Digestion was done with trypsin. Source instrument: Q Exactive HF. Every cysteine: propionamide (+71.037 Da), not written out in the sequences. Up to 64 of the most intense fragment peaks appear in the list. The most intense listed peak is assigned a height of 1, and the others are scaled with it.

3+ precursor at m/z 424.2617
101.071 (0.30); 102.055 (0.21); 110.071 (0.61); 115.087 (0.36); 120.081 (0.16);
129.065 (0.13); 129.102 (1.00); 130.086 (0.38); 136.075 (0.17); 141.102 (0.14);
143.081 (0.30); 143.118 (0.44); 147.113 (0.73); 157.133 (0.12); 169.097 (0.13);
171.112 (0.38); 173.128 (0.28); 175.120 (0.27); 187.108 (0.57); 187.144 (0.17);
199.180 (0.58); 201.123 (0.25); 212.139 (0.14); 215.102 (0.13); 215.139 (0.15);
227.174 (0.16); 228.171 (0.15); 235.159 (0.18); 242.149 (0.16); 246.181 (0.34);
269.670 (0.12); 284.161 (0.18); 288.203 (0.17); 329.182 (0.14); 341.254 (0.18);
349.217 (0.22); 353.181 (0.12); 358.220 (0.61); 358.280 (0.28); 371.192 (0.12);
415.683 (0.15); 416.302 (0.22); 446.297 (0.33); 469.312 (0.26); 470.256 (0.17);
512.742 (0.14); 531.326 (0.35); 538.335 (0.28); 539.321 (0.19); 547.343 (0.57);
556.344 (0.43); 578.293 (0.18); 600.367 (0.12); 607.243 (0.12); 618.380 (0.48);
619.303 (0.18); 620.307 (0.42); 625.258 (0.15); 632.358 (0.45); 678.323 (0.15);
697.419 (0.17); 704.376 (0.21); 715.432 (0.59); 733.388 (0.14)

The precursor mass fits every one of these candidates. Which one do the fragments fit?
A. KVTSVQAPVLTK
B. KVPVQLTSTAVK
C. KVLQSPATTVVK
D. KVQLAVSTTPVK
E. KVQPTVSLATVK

Option C. Tally of matched b and y ions: 2 for A, 3 for B, 13 for C, 6 for D and 4 for E.

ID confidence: firm, 99%
Peak identities: imm Q = 101.071; y1-H2O = 129.102; y1-NH3 = 130.086; y1 = 147.113; y3++ = 173.128; y4-NH3++ = 215.139; b2 = 228.171; b4++ = 235.159; y2 = 246.181; b5-H2O++ = 269.670; int LQS = 329.182; b3 = 341.254; y7-H2O++ = 349.217; y7++ = 358.220; int PATT = 371.192; y4 = 446.297; b4 = 469.312; int PATTV = 470.256; b5-H2O = 538.335; b5-NH3 = 539.321; y5 = 547.343; b5 = 556.344; y6-H2O = 600.367; y6 = 618.380; y7-H2O = 697.419; y7 = 715.432